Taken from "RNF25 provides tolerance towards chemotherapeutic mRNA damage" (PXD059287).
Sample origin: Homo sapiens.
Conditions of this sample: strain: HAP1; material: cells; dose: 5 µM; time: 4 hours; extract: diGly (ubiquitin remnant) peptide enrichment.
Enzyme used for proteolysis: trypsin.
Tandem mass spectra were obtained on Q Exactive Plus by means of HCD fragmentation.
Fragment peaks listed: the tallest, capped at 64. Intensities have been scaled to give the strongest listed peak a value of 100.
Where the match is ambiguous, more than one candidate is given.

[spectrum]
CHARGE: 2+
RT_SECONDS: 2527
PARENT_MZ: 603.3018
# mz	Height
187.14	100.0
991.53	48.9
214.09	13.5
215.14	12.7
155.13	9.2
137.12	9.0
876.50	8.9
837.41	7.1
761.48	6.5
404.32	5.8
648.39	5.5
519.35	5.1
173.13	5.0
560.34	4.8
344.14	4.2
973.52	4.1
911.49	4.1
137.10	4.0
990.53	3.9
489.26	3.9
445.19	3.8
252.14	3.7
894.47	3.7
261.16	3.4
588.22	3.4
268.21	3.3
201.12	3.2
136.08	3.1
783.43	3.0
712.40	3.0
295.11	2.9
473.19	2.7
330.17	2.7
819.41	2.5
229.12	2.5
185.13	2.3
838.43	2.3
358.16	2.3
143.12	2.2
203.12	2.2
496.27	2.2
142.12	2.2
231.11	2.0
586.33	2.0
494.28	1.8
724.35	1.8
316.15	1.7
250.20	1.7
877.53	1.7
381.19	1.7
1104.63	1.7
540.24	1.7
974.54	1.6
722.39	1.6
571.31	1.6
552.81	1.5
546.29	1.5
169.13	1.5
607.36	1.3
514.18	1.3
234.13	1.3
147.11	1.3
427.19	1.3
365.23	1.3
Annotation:
y1 +K[Label:13C(6)15N(2)]	155.13
y2 +L	268.21
y6	712.40
y7 +A	783.43
y8 +Q	911.49
b2 +FM[Oxidation]	295.11
y1-H2O	137.12
y2-H2O	250.20
y5-H2O	607.36
y8-NH3	894.47
b2-CH4SO	231.11
Interpretation: FM[Oxidation]QASEDLLK[Label:13C(6)15N(2)] (prob. 80%); alternatively none of these (prob. 20%)